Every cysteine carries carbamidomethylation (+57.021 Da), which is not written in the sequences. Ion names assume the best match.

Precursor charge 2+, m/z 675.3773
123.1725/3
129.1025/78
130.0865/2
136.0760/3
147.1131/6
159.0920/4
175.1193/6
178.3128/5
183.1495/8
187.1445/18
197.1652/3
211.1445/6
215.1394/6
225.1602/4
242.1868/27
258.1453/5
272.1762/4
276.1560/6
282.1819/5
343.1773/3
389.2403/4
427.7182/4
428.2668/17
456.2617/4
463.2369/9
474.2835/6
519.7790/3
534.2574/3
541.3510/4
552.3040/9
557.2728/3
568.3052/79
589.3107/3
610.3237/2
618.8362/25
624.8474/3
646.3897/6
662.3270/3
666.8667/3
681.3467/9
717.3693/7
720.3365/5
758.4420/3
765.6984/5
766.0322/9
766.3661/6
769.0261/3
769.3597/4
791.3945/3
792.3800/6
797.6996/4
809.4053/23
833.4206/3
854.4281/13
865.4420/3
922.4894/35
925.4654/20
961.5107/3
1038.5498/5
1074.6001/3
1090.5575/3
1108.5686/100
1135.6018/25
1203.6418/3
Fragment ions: 1108.5686 [y8], 129.1025 [y1-H2O], 922.4894 [y7], 242.1868 [b2], 618.8362 [y9^2+], 809.4053 [y6], 428.2668 [b3], 552.3040 [y4], 681.3467 [y5], 147.1131 [y1], 276.1560 [y2], 792.3800 [y6-NH3], 258.1453 [y2-H2O], 389.2403 [y3], 159.0920 [imm(W)], 225.1602 [b2-NH3], 541.3510 [b4], 961.5107 [b7], 1203.6418 [b9], 791.3945 [y6-H2O], 136.0760 [imm(Y)], 1090.5575 [y8-H2O], 534.2574 [int. IQEY], 1074.6001 [b8], 557.2728 [int. WIQE], 666.8667 [precursor-NH3^2+], 130.0865 [y1-NH3], 610.3237 [y9-NH3^2+]
Proposed peptide: LKWIQEYLEK (99%)
Theoretical neutral mass: 1348.7391 Da | Share of listed intensity explained: 57% | Cleavages seen: 9 of 9 | Source protein: Stromal cell-derived factor 1 (CXCL12, P48061) | Protein positions: 76-85 | Residues whose order the peaks leave open: none

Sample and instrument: Sample species: Homo sapiens. Experimental condition: method: Orbitrap Fusion Lumos, trypsin digest, EThcD. Proteins were proteolysed with trypsin. Fragmentation by HCD.